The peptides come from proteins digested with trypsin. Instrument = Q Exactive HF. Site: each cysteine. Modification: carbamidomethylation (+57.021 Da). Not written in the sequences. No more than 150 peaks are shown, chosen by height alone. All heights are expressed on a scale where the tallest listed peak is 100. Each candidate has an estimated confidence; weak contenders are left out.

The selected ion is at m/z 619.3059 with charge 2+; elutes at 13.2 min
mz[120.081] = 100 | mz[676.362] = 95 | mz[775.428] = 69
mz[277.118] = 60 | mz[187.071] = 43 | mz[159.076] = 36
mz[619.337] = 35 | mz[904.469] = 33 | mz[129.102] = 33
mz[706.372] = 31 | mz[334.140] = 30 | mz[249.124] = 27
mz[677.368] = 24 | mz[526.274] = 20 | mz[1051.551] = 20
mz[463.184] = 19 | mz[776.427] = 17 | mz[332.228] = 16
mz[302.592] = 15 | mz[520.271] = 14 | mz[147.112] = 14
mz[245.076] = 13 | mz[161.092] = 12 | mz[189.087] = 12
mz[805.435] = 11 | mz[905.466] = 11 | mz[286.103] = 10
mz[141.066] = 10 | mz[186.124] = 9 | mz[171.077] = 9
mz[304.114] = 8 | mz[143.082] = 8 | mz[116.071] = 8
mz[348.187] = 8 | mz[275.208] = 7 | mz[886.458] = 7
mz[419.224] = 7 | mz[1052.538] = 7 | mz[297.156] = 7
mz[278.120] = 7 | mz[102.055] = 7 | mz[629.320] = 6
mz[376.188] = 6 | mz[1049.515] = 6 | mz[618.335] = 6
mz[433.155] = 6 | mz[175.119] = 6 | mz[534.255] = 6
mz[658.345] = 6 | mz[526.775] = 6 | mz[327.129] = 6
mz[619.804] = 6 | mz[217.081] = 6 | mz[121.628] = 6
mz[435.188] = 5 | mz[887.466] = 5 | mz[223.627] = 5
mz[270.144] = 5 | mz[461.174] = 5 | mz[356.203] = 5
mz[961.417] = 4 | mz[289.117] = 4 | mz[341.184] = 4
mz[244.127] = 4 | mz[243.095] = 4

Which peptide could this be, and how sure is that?
STDEVSVTASNK
Match confidence: 90%

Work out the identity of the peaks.
147.112: y1 | 348.187: y3 | 419.224: y4 | 520.271: y5 | 706.372: y7 | 805.435: y8 | 1049.515: y10 | 189.087: b2 | 304.114: b3 | 433.155: b4 | 129.102: y1-H2O | 244.127: y2-NH3 | 171.077: b2-H2O | 286.103: b3-H2O | 161.092: a2 | 102.055: E immonium

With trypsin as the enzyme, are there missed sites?
There are none.

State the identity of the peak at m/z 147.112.
Peak at m/z 147.112, assigned y1: the last residue (K), charge 1+.

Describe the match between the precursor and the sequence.
Error +11.2 ppm vs. calculated m/z 619.2990.

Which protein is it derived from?
Nephrocystin 3-like N-terminal domain-containing protein (ASPBRDRAFT_211648, A0A1L9U3L0), residues 1120 to 1131.